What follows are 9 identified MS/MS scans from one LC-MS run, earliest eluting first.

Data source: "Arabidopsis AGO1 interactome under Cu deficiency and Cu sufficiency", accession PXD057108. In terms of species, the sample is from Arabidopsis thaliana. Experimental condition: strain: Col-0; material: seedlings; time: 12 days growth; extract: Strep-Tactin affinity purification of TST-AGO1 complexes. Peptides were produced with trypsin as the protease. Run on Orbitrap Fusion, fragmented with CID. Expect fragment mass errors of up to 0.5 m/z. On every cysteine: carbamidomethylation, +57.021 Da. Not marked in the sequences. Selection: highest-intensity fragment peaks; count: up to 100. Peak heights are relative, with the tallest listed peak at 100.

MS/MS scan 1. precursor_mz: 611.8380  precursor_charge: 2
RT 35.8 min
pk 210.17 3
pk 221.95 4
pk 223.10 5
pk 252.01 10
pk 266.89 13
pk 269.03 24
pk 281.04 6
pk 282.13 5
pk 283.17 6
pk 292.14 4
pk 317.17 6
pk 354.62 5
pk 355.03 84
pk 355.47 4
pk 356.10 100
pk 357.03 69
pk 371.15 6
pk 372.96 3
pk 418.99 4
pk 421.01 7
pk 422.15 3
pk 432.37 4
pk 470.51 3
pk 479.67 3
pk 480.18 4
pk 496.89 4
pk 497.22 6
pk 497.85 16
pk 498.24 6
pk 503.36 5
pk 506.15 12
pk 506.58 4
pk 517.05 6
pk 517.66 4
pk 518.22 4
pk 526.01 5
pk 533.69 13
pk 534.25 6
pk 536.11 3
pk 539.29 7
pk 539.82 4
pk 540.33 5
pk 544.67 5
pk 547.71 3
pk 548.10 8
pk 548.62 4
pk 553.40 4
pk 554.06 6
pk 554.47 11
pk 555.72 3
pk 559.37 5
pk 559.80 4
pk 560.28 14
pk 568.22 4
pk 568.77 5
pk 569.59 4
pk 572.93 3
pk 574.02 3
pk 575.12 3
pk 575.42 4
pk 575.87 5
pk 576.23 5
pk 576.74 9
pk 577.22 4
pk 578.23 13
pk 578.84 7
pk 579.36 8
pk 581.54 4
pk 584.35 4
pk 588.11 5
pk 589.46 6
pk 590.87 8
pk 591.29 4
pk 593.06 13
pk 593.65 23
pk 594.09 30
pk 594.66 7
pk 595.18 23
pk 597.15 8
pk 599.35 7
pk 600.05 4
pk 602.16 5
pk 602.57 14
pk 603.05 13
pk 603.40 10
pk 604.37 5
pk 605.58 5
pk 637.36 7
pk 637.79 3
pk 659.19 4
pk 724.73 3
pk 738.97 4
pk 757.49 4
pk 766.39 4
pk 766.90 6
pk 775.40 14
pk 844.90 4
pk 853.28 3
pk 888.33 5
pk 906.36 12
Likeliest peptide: GVYKETIDIGK
Match confidence: probable, 90%
Calculated monoisotopic mass: 1221.6605 Da
Precursor error: +0.8 ppm
Bonds covered: 3 of 10
Peak annotations:
775.40  y7
560.28  b5-NH3
603.05  precursor-H2O++
906.36  b8
317.17  y3
559.37  b5-H2O
292.14  a3
432.37  y4

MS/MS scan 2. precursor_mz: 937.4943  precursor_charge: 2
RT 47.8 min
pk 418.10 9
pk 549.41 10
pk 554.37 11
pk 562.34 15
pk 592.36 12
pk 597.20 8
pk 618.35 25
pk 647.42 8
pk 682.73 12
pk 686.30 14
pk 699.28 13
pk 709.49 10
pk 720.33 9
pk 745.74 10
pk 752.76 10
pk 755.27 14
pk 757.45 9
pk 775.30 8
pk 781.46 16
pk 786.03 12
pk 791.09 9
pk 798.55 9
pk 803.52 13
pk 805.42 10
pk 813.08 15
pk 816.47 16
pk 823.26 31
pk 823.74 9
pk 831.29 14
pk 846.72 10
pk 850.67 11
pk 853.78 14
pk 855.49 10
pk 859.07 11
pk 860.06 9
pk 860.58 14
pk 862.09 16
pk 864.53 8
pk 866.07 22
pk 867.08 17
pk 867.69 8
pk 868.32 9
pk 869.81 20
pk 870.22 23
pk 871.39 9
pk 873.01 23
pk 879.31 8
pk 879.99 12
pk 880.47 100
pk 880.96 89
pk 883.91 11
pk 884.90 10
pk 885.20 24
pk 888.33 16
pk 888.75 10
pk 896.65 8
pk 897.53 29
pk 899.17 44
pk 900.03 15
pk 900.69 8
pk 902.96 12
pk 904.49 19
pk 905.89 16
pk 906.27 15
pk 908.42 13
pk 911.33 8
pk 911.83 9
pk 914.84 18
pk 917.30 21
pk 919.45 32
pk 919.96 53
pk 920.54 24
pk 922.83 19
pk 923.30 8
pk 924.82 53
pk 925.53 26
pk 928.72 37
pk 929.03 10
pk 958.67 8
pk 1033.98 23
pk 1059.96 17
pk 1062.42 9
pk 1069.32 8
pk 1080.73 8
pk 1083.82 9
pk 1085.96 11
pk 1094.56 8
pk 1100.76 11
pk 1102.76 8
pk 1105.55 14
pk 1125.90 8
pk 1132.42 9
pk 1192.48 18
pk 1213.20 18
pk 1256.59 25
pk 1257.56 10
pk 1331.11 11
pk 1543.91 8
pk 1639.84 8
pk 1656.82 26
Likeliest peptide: RLNAVQSPFQDAESIAK
Match confidence: probable, 90%
Calculated monoisotopic mass: 1872.9694 Da
Precursor error: +2.5 ppm
Bonds covered: 7 of 16
Peak annotations:
928.72  precursor-H2O++
1656.82  b15
1256.59  b11
618.35  y6
1192.48  y11
1105.55  y10
554.37  b5
1257.56  b11 13C
418.10  y4
1639.84  b15-NH3
597.20  y11++
1543.91  b14

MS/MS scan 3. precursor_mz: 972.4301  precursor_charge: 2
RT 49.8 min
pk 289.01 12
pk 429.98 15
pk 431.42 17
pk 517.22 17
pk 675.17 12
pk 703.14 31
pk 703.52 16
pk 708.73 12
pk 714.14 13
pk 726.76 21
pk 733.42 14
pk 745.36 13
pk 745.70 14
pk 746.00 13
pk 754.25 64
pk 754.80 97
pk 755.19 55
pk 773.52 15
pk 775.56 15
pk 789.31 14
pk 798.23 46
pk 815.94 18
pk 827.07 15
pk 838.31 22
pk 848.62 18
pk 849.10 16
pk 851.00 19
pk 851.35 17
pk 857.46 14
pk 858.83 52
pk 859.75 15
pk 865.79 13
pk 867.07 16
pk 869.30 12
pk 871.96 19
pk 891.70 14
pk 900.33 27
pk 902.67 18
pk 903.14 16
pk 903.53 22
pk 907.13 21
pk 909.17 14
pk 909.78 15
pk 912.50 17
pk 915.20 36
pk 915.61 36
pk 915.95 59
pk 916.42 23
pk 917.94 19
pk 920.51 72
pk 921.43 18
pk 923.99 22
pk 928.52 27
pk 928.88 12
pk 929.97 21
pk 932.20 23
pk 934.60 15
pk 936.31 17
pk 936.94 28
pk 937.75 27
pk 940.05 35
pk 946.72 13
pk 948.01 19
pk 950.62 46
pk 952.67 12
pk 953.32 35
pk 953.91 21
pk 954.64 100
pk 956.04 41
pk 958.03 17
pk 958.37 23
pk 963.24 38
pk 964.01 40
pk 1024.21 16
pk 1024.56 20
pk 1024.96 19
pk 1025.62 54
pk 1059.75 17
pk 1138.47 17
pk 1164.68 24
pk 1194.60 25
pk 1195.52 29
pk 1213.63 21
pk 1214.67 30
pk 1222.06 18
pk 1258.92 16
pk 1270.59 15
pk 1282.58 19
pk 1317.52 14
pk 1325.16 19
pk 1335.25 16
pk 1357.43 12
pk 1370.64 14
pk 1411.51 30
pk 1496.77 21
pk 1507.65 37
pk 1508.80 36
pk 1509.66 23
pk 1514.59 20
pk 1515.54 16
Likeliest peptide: SDFSPESGIADYSASPDAK
Match confidence: confident, 99%
Calculated monoisotopic mass: 1942.8432 Da
Precursor error: +1.2 ppm
Bonds covered: 10 of 18
Peak annotations:
754.80  y15++
920.51  b9
798.23  y16++
963.24  precursor-H2O++
1507.65  y15
1508.80  y15 13C
953.32  y9
1194.60  y12
838.31  y8
1514.59  b15
1024.56  y10
921.43  b9 13C
517.22  y5
1515.54  b15 13C
789.31  b8-H2O
928.88  y18++
675.17  y7

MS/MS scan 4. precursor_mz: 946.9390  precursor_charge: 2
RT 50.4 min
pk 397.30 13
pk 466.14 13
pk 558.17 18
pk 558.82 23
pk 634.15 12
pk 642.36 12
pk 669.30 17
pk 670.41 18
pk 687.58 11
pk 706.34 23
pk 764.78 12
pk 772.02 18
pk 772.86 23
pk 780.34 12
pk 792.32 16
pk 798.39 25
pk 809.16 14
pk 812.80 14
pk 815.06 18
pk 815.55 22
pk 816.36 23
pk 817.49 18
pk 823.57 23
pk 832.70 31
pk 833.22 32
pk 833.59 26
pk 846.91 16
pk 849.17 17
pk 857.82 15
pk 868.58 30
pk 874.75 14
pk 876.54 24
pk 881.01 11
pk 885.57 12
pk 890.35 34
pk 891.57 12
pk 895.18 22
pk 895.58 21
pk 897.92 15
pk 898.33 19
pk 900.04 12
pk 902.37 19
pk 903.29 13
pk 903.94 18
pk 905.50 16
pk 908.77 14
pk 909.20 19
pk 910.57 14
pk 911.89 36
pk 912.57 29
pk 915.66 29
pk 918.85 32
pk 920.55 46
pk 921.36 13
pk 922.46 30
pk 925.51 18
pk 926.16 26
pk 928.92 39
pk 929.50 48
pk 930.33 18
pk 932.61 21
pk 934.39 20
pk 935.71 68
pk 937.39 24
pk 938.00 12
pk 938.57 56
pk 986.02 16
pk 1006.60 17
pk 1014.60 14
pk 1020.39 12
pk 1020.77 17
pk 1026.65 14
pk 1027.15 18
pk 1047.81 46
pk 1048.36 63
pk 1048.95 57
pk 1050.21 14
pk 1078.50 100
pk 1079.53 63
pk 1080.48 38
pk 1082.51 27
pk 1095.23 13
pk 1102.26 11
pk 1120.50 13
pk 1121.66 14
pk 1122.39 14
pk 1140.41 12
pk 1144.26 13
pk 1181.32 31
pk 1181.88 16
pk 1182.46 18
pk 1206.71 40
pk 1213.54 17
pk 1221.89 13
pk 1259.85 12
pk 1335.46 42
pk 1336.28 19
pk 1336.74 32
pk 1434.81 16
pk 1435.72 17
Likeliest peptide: TQTQVEQPLCLECMR
Match confidence: confident, 99%
Calculated monoisotopic mass: 1891.8590 Da
Precursor error: +2.3 ppm
Bonds covered: 8 of 14
Peak annotations:
1078.50  y8
1079.53  y8 13C
1335.46  y10
1206.71  y9
832.70  y13++
868.58  y6
912.57  b8
798.39  b7-NH3
815.55  b7
895.58  b8-NH3
1336.28  y10 13C
670.41  b6-NH3
669.30  b6-H2O
1435.72  y11 13C
1434.81  y11
466.14  y3
938.00  precursor-H2O++
687.58  b6

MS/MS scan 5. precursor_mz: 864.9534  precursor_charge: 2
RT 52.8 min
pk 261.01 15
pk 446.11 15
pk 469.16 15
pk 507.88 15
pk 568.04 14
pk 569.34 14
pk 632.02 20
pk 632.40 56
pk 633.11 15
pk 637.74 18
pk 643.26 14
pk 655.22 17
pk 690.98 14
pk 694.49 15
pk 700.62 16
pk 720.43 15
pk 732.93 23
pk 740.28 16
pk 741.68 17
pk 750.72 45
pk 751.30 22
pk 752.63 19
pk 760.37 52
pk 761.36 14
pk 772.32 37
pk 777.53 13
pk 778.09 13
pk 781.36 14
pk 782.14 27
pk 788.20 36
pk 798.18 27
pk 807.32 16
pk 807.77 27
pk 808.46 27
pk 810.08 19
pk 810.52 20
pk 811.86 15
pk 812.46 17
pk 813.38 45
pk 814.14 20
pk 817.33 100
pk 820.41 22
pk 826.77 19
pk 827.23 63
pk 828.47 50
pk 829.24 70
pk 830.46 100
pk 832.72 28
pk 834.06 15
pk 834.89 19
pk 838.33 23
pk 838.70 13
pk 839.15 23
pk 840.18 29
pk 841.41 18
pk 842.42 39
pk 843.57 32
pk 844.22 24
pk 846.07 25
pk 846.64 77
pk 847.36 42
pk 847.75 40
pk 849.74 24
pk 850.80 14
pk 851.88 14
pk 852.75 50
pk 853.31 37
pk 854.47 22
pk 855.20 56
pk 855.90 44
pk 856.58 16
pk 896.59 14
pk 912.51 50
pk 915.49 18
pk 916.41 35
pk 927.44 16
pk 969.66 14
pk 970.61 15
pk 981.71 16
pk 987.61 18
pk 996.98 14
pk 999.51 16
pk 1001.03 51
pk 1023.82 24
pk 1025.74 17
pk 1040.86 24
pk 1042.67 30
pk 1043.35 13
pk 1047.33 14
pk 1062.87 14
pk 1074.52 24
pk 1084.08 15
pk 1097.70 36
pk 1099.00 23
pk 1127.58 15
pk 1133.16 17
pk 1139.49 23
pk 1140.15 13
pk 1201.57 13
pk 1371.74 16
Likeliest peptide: EADIIISAVGQPNM(ox)VR
Match confidence: probable, 90%
Calculated monoisotopic mass: 1727.8876 Da
Precursor error: +2.7 ppm
Bonds covered: 6 of 15
Peak annotations:
817.33  y7
632.40  y5
760.37  y6
912.51  b9
813.38  b8
855.90  precursor-H2O++
1097.70  b11
916.41  y8
1074.52  y10
987.61  y9
655.22  b6
761.36  y6 13C

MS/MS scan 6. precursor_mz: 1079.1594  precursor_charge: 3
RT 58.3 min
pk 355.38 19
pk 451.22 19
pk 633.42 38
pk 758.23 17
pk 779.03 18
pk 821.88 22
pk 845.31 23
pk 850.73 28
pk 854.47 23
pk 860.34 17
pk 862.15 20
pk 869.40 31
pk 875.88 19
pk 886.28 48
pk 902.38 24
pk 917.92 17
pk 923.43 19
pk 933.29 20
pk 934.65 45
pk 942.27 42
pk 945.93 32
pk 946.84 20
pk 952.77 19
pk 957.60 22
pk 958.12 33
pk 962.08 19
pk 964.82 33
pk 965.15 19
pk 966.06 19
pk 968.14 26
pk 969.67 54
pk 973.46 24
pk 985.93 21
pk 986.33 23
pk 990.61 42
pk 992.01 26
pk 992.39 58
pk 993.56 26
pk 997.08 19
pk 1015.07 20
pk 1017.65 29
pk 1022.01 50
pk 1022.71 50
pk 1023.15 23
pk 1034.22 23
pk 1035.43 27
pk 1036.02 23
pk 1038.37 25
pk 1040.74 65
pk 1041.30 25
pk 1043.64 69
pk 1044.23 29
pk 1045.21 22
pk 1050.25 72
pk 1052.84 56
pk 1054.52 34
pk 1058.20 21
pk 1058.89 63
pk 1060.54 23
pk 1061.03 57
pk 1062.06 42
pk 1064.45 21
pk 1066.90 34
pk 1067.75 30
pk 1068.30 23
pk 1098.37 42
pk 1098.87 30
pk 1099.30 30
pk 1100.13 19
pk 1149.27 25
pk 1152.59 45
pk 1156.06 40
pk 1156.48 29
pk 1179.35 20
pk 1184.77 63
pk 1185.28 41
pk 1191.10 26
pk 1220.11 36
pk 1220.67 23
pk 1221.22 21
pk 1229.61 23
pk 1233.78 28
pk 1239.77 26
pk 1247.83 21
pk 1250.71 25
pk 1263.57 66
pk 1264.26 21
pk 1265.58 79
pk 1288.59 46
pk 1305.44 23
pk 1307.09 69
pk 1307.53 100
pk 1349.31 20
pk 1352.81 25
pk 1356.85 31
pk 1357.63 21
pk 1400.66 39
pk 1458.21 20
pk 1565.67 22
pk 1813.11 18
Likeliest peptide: ASDYSVSSAGDPFRSDIQSPNFQQEAEFR
Match confidence: confident, 99%
Calculated monoisotopic mass: 3234.4490 Da
Precursor error: +2.3 ppm
Bonds covered: 13 of 28
Peak annotations:
1307.53  y23++
1265.58  y10
1050.25  y17++
1263.57  y22++
1184.77  y20++
942.27  b18++
1098.37  y18++
1156.06  y19++
1220.11  y21++
1054.52  y8
1356.85  y24++
1352.81  y11
986.33  b19++
821.88  b16++
451.22  y3

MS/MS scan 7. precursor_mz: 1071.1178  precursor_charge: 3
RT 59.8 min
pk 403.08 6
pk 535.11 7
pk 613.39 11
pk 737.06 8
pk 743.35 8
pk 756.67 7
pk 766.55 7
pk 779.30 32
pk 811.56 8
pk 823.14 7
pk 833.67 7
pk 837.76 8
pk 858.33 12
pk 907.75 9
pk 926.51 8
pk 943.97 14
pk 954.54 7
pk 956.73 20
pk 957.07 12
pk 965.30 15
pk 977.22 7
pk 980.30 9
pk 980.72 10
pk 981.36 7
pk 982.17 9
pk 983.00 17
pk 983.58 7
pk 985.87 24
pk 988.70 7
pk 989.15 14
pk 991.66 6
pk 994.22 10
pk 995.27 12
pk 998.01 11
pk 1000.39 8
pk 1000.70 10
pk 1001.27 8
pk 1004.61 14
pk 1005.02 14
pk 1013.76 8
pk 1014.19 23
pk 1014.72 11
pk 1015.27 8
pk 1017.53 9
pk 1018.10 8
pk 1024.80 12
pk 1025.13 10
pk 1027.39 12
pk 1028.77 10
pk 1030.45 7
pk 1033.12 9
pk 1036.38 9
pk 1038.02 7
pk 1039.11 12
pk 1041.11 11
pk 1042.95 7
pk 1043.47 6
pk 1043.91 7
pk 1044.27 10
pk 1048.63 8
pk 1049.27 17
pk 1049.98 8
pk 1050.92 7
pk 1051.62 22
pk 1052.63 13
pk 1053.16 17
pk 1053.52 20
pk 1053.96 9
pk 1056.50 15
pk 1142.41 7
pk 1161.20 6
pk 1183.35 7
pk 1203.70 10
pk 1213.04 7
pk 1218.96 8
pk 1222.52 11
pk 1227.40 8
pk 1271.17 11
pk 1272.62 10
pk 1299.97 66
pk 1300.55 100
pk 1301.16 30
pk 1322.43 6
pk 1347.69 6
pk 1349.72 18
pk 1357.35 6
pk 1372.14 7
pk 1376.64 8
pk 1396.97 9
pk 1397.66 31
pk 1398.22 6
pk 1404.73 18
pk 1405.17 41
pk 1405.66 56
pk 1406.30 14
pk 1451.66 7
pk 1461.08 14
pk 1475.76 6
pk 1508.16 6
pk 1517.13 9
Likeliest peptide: CNQPIPCSSFNHDGSIYAYAACYDWSK
Match confidence: confident, 99%
Calculated monoisotopic mass: 3210.3270 Da
Precursor error: +1.4 ppm
Bonds covered: 10 of 26
Source protein: Protein RAE1 (RAE1, Q38942)
Position in protein: 287-313
Peak annotations:
1299.97  y22++
1405.17  y24++
779.30  b13++
1397.66  y11
1027.39  b9-NH3
1024.80  b18++
858.33  y6
613.39  b5
1044.27  b9
907.75  b16++
1018.10  y26+++
1000.39  y8
535.11  y4
403.08  b3

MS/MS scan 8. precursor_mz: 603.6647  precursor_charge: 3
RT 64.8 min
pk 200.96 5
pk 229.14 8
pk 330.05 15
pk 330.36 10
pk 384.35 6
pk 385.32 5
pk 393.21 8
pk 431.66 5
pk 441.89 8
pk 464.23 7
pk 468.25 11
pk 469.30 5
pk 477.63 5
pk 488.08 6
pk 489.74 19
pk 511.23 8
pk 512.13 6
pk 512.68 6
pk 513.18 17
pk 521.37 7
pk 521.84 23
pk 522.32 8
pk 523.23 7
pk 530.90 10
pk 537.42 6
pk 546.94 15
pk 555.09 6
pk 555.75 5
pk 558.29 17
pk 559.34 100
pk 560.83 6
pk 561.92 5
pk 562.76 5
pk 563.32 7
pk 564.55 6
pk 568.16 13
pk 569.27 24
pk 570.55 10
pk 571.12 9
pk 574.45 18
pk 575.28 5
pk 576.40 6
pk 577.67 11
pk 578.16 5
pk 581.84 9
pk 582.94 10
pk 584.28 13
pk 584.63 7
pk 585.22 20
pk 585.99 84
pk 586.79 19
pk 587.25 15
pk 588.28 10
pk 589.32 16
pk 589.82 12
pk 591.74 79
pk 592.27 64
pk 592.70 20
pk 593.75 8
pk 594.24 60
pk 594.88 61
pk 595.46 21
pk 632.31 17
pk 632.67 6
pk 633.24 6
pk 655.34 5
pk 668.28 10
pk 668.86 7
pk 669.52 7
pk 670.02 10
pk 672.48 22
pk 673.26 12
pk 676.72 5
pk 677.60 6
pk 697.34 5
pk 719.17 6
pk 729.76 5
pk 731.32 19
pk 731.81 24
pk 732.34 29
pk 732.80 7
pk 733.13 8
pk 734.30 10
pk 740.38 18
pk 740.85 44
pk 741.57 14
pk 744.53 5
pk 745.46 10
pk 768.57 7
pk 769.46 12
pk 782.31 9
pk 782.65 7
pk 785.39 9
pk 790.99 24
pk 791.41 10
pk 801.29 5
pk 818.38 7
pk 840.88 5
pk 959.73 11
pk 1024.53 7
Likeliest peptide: DLTPEIVNAALNTPAAAK
Match confidence: probable, 90%
Calculated monoisotopic mass: 1807.9680 Da
Precursor error: +2.4 ppm
Bonds covered: 8 of 17
Peak annotations:
740.85  y15++
569.27  b11++
790.99  y16++
672.48  y7
558.29  y6
330.05  b3
785.39  y8
571.12  y12++
229.14  b2
464.23  y10++
1024.53  b10
521.37  y11++

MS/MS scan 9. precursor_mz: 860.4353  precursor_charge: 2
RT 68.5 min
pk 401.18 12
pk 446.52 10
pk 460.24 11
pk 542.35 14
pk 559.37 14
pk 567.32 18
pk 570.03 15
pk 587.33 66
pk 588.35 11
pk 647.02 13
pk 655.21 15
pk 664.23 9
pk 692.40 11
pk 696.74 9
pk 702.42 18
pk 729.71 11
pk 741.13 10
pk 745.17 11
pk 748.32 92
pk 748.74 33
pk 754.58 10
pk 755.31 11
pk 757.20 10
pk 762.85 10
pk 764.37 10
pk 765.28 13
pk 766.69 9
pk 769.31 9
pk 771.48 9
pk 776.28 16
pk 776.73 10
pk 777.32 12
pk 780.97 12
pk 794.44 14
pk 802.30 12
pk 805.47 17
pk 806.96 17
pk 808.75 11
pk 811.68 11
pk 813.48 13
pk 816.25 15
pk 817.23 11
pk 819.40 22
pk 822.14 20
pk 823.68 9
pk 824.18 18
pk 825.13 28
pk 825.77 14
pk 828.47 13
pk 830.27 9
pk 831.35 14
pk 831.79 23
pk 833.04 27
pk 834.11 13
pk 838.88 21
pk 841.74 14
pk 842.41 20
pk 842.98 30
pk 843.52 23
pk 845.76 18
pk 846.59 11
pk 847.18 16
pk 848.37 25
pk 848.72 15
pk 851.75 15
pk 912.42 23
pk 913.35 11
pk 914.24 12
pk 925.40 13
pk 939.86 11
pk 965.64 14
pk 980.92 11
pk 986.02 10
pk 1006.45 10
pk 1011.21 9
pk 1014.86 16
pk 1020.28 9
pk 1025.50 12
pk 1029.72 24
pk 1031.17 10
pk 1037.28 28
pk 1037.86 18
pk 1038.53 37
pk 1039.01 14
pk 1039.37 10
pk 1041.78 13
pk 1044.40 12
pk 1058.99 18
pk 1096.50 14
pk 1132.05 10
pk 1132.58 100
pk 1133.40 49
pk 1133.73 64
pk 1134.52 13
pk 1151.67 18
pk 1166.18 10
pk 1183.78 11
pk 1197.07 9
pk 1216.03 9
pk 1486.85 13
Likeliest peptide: (pyro)-QLPCSLEDLYKGVSK
Match confidence: confident, 98%
Calculated monoisotopic mass: 1718.8549 Da
Precursor error: +0.7 ppm
Bonds covered: 5 of 14
Peak annotations:
748.32  y13++
1038.53  y9
1151.67  y10
794.44  y7
1486.85  b13